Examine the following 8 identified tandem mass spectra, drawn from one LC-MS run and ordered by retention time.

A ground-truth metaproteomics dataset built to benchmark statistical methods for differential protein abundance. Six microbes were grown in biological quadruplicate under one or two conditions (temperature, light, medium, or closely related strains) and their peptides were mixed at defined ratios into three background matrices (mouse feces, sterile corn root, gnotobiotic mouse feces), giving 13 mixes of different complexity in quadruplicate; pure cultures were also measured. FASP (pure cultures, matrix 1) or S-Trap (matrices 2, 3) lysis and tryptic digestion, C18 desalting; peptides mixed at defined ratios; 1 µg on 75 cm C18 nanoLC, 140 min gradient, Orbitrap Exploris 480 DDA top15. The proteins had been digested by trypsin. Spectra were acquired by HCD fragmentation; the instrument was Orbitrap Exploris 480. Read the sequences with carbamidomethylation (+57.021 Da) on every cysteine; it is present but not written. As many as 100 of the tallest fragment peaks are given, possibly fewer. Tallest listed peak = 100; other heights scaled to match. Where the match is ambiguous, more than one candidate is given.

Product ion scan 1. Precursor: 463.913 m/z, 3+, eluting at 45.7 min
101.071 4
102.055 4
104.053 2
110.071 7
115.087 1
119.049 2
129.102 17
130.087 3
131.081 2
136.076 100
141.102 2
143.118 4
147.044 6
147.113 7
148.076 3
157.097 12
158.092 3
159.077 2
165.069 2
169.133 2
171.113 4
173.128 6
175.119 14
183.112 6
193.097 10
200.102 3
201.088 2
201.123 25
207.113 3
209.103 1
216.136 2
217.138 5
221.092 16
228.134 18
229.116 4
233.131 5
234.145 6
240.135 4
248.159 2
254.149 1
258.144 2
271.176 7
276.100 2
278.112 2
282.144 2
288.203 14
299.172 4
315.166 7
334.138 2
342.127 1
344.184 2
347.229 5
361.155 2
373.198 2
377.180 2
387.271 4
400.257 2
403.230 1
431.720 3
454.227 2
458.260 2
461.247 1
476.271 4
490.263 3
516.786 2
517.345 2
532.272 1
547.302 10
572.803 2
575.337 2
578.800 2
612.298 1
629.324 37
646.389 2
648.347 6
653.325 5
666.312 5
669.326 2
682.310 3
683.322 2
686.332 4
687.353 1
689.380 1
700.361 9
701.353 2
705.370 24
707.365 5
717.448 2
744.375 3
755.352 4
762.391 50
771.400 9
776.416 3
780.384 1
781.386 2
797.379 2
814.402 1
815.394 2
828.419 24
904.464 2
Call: DLEKQSNVELSK
P(correct): 0.90
Neutral mass: 1388.717 Da
Matched peaks:
a2 201.123
y1-H2O 129.102
y1 147.113
y2 234.145
y3 347.229
y4 476.271
b2 229.116
imm(E) 102.055
imm(Q) 101.071
y1-NH3 130.087
y7 776.416
b6 701.353
b7-H2O 797.379
b10^2+ 578.800
b7 815.394
y5 575.337
y10-NH3^2+ 572.803
y2-H2O 216.136
b6-H2O 683.322
y4-H2O 458.260
y9^2+ 516.786
y8 904.464
y6 689.380
Likely interfering peptide: VGAAPEDIR, 2+, precursor 464.25. Ions: b2 157.097, y1 175.119, b3 228.134, y2 288.203, b4 299.172, y3 403.230, y4 532.272, y5 629.324, y6 700.361, y7 771.400, y8 828.419

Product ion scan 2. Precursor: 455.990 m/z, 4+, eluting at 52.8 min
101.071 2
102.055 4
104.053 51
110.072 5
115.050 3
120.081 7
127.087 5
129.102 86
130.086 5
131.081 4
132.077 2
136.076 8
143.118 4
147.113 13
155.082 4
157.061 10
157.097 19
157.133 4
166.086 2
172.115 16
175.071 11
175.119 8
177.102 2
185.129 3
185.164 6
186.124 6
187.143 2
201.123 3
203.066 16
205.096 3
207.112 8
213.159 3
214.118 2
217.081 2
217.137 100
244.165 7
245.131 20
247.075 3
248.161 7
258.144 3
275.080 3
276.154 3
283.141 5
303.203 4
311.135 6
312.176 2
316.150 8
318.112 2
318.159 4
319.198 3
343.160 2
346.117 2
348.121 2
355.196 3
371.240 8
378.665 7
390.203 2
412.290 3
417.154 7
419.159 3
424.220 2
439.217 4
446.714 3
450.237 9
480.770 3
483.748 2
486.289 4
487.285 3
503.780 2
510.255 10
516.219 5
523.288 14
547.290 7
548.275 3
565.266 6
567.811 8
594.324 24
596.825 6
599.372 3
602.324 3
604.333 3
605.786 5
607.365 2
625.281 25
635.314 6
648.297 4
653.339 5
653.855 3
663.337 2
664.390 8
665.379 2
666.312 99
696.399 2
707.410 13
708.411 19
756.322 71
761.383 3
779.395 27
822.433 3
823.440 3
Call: NCAAVIVDEGKGPVVHR
P(correct): 0.90
Neutral mass: 1819.931 Da
Matched peaks:
y6 664.390
y1 175.119
b4 417.154
y10^2+ 547.290
y11^2+ 596.825
imm(H) 110.072
b5 516.219
imm(E) 102.055
b2 275.080
y9-H2O^2+ 480.770
y2 312.176
y5 607.365
b3 346.117
Likely interfering peptide: SDLAGYGVK, 2+, precursor 455.24. Ions: y1 147.113, b2 203.066, y3 303.203, b3 316.150, y5 523.288, y6 594.324, y7 707.410, y8 822.433

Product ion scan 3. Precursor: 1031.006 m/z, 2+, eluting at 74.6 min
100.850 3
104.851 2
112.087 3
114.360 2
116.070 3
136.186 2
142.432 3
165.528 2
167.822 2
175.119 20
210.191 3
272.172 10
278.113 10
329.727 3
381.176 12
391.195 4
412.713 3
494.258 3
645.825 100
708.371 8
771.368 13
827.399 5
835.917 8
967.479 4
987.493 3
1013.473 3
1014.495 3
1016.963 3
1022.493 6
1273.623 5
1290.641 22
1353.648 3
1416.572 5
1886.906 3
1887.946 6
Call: YNLPPADPAREEYQIER
P(correct): 0.90
Neutral mass: 2059.997 Da
Matched peaks:
y10^2+ 645.825
y10 1290.641
y1 175.119
b7 771.368
PPAD internal 381.176
b2 278.113
y14^2+ 835.917
y5 708.371
prec-NH3^2+ 1022.493
y14-NH3^2+ 827.399
y10-NH3 1273.623
b3 391.195
b12 1353.648
b16 1886.906
imm(R-NH3) 112.087

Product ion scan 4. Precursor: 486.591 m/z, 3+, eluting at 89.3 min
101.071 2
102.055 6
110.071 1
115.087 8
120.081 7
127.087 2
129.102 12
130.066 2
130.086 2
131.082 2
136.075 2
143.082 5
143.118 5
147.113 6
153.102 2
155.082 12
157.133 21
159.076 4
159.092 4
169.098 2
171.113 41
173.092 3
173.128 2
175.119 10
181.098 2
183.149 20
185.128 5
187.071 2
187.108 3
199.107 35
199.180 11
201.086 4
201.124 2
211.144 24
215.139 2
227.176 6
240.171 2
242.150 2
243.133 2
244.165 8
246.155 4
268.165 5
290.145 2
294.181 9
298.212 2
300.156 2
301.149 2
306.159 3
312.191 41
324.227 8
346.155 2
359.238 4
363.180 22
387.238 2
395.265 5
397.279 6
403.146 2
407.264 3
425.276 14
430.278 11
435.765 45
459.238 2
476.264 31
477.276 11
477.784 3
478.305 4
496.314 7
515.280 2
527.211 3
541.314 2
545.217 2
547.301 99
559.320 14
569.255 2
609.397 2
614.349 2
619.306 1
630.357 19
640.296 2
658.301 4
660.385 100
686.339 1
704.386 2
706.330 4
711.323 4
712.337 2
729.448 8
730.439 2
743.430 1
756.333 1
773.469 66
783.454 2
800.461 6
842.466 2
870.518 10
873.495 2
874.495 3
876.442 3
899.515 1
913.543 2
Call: AATDGEIAVAEAIAR
P(correct): 0.90
Neutral mass: 1456.751 Da
Matched peaks:
y6 630.357
y5 559.320
y4 430.278
y1 175.119
a2 115.087
y8 800.461
imm(E) 102.055
b2 143.082
y3 359.238
y2 246.155
b8-H2O 711.323
b7 658.301
b6-H2O 527.211
b6 545.217
b7-H2O 640.296
y9 913.543
y5-H2O 541.314
Likely interfering peptide: TPLLALGMR, 2+, precursor 486.29. Ions: b2 199.107, y2 306.159, b3 312.191, y3 363.180, b4 425.276, y4 476.264, b5 496.314, y5 547.301, b6 609.397, y6 660.385, y7 773.469, y8 870.518

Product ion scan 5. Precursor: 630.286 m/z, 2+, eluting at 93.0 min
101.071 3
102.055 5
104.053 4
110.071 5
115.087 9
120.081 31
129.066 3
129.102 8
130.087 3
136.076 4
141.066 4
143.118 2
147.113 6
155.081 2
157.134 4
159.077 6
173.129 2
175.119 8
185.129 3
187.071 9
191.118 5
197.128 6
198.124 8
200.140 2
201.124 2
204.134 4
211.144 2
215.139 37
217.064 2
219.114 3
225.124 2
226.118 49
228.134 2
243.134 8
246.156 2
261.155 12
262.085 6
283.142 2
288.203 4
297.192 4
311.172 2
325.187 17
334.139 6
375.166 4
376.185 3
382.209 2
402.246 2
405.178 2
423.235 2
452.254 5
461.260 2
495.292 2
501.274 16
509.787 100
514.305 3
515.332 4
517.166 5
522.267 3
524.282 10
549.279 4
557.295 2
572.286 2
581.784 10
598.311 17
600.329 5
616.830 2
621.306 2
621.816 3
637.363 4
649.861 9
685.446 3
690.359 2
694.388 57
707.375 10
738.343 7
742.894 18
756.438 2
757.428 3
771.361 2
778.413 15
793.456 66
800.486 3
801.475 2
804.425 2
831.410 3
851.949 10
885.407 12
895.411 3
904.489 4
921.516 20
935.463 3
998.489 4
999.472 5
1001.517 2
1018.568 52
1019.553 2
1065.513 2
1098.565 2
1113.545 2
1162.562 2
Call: M(+15.99)NLFTDFEAR
P(correct): 0.90
Neutral mass: 1258.557 Da
Matched peaks:
imm(F) 120.081
y7 885.407
y1 175.119
y6 738.343
b2 262.085
imm(E) 102.055
imm(M) 104.053
b3 375.166
y8 998.489
y4 522.267
y2 246.156
b3-CH4SO 311.172
Likely interfering peptide: EIPQVGLTTFR, 2+, precursor 630.85. Ions: b2 243.134, y3 423.235, y4 524.282, y5 637.363, y6 694.388, y7 793.456, y8 921.516, y9 1018.568

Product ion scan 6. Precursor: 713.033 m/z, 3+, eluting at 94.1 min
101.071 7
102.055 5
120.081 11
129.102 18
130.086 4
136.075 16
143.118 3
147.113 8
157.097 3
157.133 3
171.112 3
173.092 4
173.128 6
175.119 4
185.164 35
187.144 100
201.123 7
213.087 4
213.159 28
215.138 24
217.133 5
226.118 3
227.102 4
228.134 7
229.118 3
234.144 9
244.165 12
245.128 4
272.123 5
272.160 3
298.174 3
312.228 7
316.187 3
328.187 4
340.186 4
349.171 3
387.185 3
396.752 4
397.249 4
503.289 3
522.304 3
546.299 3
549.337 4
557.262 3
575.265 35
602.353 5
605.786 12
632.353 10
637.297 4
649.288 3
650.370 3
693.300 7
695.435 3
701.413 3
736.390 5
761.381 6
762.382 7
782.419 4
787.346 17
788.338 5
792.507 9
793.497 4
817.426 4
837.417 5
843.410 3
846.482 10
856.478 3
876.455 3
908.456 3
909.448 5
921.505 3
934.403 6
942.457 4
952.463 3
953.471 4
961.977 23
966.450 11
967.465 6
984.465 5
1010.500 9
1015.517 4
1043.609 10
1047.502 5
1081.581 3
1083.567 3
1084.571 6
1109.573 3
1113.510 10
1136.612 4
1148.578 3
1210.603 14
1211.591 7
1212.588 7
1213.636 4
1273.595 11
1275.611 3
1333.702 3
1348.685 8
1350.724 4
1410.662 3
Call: TIGDVLKHPELFPDPEDSK
P(correct): 0.99
Neutral mass: 2136.077 Da
Matched peaks:
a2 187.144
VL-CO internal 185.164
y5 575.265
VL internal 213.159
b2 215.138
y17^2+ 961.977
y1-H2O 129.102
y7 787.346
a3 244.165
imm(F) 120.081
y11 1273.595
b8-H2O 846.482
y2 234.144
y1 147.113
y8 934.403
imm(E) 102.055
GDV internal 272.123
FP-CO internal 217.133
y9 1047.502
y11^2+ 637.297
DVL internal 328.187
FP internal 245.128
PE internal 227.102
b12 1350.724
PD internal 213.087
y1-NH3 130.086
PEL internal 340.186
y17-NH3^2+ 953.471
b12-NH3 1333.702
y12 1410.662
IG internal 171.112
IG-CO internal 143.118
b3 272.160
y3 349.171
b17^2+ 952.463
y5-H2O 557.262
b4 387.185

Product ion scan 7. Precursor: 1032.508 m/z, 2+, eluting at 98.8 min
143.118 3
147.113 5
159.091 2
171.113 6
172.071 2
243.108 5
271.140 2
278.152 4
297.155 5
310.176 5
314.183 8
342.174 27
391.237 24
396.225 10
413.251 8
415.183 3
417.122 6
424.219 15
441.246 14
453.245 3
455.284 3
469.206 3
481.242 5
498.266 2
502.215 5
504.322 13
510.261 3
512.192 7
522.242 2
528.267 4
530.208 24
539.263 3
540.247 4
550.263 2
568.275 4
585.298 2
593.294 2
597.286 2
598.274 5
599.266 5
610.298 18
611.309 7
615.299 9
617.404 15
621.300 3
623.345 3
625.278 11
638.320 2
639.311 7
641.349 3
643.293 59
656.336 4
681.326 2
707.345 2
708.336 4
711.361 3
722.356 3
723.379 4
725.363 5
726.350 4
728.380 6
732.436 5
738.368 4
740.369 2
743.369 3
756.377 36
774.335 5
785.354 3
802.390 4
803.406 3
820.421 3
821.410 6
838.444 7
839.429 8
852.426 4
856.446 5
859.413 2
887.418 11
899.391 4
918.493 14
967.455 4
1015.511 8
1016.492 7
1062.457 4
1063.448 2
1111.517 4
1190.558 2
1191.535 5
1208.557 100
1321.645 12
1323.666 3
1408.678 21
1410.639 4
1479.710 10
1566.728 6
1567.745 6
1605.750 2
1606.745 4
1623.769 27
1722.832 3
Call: VAGNVGSASLPGSDEIWNYK
P(correct): 0.99
Neutral mass: 2063.001 Da
Matched peaks:
y10 1208.557
b4 342.174
y15 1623.769
y12 1408.678
y4 610.298
y3 424.219
b5 441.246
y11 1321.645
y13 1479.710
a4 314.183
a5 413.251
b10-NH3 839.429
b8-NH3 639.311
b10-H2O 838.444
y14 1566.728
b2 171.113
y1 147.113
y2 310.176
b10 856.446
y10-NH3 1191.535
PGSDEI internal 599.266
b9-H2O 725.363
b6-NH3 481.242
AGN internal 243.108
y9 1111.517
y6 852.426
y15-NH3 1606.745
y5 723.379
b7-NH3 568.275
b9-NH3 726.350
b8 656.336
y7 967.455
b9 743.369
y16 1722.832
a2 143.118
y15-H2O 1605.750
y10-H2O 1190.558
b8-H2O 638.320
GN internal 172.071
GNV internal 271.140
imm(W) 159.091
b6 498.266
b7 585.298

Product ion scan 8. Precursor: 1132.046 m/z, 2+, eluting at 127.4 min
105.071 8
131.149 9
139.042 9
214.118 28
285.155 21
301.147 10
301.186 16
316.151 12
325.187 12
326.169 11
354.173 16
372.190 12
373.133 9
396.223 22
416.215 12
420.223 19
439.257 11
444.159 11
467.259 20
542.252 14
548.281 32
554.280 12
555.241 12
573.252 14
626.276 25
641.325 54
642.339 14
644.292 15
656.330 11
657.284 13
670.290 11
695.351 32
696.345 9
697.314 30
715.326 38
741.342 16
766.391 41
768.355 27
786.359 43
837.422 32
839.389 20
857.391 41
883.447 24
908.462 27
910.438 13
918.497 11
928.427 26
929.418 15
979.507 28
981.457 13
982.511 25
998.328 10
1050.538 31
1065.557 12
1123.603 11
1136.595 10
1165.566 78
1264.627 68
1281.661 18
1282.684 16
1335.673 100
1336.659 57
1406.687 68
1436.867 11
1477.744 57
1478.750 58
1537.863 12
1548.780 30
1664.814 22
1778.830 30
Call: AAAASLDDAAAAVDAAAAAFGAWSK
P(correct): 0.99
Neutral mass: 2262.077 Da
Matched peaks:
y14 1335.673
y12 1165.566
y13 1264.627
y15 1406.687
y16 M+1 1478.750
y16 1477.744
b9 786.359
b10 857.391
y7 766.391
b8 715.326
y8 837.422
y6 695.351
y5 548.281
y11 1050.538
y17 1548.780
y19 1778.830
b8-H2O 697.314
y10 979.507
b3 214.118
b9-H2O 768.355
y9 908.462
b11 928.427
b4 285.155
b10-H2O 839.389
b6-H2O 467.259
y3 420.223
b5-H2O 354.173
b11-H2O 910.438
b12-H2O 981.457
SLD internal 316.151
b5 372.190
DDAA internal 373.133